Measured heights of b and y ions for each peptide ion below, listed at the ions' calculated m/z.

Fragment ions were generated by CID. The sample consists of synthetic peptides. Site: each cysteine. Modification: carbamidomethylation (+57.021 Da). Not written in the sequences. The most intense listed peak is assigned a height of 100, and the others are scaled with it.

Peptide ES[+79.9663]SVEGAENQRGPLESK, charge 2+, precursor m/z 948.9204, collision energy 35
363.187	8	y3+
384.080	2	b3+
457.756	1	y8++
476.271	2	y4+
573.324	13	y5+
579.299	2	y10++
612.191	10	b5+
614.818	3	y11++
630.346	22	y6+
634.251	2	b11++
643.328	83	y12++
662.762	3	b12++
669.213	2	b6+
707.850	57	y13++
757.384	16	y14++
767.830	6	b14++
786.447	19	y7+
800.900	86	y15++
832.352	17	b15++
869.292	16	b8+
875.868	18	b16++
884.399	100	y16++
914.505	9	y8+
983.335	3	b9+
1028.548	34	y9+
1111.394	2	b10+
1157.591	11	y10+
1228.628	3	y11+
1267.495	4	b11+
1285.650	23	y12+
1414.692	6	y13+
1534.653	1	b14+
1663.696	6	b15+
1750.728	1	b16+

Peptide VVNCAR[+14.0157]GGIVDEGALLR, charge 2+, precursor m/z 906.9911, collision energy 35
401.287	2	y3+
472.324	1	y4+
529.346	20	y5+
544.255	2	b5+
550.309	2	y11++
642.822	1	b12++
658.388	78	y6+
670.886	4	y13++
714.372	5	b6+
750.901	4	y14++
763.393	1	b15++
771.393	2	b7+
773.415	8	y7+
807.923	2	y15++
819.935	2	b16++
857.457	1	y16++
872.484	5	y8+
941.499	2	b9+
985.568	2	y9+
1040.567	6	b10+
1042.589	7	y10+
1099.611	25	y11+
1155.594	100	b11+
1284.636	19	b12+
1341.658	3	b13+
1412.695	4	b14+
1525.779	3	b15+
1638.863	7	b16+

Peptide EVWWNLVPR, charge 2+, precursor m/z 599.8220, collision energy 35
175.119	4	y1+
229.118	4	b2+
272.172	100	y2+
371.240	47	y3+
392.727	2	y6++
415.198	7	b3+
484.324	14	y4+
485.767	36	y7++
715.320	3	b5+
784.446	20	y6+
828.404	14	b6+
927.472	38	b7+
970.526	16	y7+